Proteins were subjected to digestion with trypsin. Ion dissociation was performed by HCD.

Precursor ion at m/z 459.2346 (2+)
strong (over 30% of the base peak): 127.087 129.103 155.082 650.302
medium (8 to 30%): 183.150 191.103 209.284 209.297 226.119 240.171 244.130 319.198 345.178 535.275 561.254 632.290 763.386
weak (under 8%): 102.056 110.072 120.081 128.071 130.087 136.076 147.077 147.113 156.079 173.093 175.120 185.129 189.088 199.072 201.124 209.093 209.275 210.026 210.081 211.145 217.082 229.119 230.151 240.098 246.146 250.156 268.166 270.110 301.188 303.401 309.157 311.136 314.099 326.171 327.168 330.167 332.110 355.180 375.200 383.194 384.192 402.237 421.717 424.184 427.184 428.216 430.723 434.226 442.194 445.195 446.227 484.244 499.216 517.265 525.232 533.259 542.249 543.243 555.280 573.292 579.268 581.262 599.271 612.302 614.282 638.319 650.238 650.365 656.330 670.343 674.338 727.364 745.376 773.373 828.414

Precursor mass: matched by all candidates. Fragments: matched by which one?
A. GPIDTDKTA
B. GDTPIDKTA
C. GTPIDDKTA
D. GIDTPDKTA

A
Matching b and y ions: 14 for A, 8 for B, 8 for C and 8 for D.

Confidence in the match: high
Fragment annotation: 191.103 y2, 319.198 y3, 434.226 y4, 535.275 y5, 650.302 y6, 763.386 y7, 430.723 y8++, 155.082 b2, 268.166 b3, 383.194 b4, 484.244 b5, 599.271 b6, 727.364 b7, 828.414 b8, 173.093 y2-H2O, 301.188 y3-H2O, 517.265 y5-H2O, 632.290 y6-H2O, 745.376 y7-H2O, 421.717 y8-H2O++, 250.156 b3-H2O, 581.262 b6-H2O, 355.180 b7-H2O++, 127.087 a2, 240.171 a3, 183.150 int PI-CO, 189.088 int DT-CO, 199.072 int DT-H2O, 201.124 int ID-CO, 211.145 int PI, 217.082 int DT, 229.119 int ID, 230.151 int KT, 244.130 int DK, 314.099 int DTD-H2O, 326.171 int PID, 327.168 int TDK-H2O, 330.167 int IDT, 332.110 int DTD, 345.178 int TDK, 445.195 int IDTD, 446.227 int TDKT, 542.249 int PIDTD, 670.343 int PIDTDK